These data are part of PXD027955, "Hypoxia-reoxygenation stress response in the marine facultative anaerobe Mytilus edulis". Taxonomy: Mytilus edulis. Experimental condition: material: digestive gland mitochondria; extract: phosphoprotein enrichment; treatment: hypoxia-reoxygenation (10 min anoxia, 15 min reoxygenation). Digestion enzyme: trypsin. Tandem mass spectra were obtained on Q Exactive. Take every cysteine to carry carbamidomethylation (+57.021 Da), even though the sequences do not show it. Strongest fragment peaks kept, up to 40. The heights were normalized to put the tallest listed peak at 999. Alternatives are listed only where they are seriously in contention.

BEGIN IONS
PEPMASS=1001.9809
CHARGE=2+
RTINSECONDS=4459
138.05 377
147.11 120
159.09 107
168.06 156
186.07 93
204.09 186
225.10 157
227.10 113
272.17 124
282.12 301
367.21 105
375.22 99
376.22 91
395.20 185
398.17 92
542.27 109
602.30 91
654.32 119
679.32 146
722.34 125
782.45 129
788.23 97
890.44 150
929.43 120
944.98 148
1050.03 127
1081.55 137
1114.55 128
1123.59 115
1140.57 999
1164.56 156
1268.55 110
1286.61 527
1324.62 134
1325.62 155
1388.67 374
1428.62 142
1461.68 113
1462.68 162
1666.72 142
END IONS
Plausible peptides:
* SHGIFHGADFGTGSTGVLDK: 90%
PTMs: none
Formula: C88H131N25O29
Matched intensity: 31%
Measured neutral mass: 2001.947 Da
Residues whose order the peaks leave open: S1-H2, G7-D9, F10-V17, L18-D19
Matched peaks: 282.12 -> b3 | 395.20 -> b4 | 1462.68 -> y15 iso1 | 225.10 -> b2 | 1325.62 -> y14 iso1 | 679.32 -> b6 | 1081.55 -> y11 | 1324.62 -> y14 | 722.34 -> y15-H2O(2+) | 147.11 -> y1 | 654.32 -> y14-NH3(2+) | 1461.68 -> y15 | 542.27 -> b5 | 367.21 -> a4 | 375.22 -> y3